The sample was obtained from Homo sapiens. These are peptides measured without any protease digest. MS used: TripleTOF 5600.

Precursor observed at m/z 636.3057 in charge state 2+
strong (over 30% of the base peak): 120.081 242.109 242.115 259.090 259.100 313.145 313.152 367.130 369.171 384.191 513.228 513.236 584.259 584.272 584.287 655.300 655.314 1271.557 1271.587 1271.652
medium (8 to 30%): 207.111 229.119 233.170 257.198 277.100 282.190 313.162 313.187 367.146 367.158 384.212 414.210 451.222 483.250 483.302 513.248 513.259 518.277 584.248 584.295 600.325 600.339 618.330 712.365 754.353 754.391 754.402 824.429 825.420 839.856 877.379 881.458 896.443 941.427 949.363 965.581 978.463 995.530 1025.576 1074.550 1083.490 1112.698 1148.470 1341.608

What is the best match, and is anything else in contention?
[Acetyl]-AAGAAEAAVAAVEE
Estimated confidence: 0.99

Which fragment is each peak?
242.115 b3
259.090 y2-H2O
277.100 y2
313.152 b4
313.187 int(AAVA)
384.191 b5
513.228 b6
584.272 b7
655.300 b8
754.391 b9
825.420 b10
896.443 b11
995.530 b12

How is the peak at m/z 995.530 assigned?
What appears at m/z 995.530 is b12, namely the first 12 residues (AAGAAEAAVAAV), charge 1+.